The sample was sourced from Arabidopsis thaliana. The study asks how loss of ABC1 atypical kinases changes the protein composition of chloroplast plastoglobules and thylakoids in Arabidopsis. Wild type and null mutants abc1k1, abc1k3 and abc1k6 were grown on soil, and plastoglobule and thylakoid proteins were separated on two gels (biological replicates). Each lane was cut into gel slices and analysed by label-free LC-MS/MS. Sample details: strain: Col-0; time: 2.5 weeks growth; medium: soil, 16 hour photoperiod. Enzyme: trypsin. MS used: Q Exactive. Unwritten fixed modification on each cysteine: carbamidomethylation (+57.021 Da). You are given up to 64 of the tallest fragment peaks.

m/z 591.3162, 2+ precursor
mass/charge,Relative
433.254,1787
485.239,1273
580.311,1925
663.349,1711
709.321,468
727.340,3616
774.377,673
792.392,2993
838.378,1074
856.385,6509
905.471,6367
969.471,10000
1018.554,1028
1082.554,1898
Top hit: VLLEM(ox)FTANK 99%
PTMs: oxidation on M5; Molecular formula: C53H88N12O16S; Precursor mass error: +1.4 ppm; Share of listed intensity explained: 93%; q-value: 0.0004; Precursor neutral mass: 1180.618 Da; Stretches of unproven order: F6-K10
Interpreted peaks: 485.24 (y8²⁺), 580.31 (y5), 663.35 (y6-CH4SO), 727.34 (y6), 792.39 (y7-CH4SO), 838.38 (y7-H2O), 856.39 (y7), 905.47 (y8-CH4SO), 969.47 (y8), 1018.55 (y9-CH4SO), 1082.55 (y9)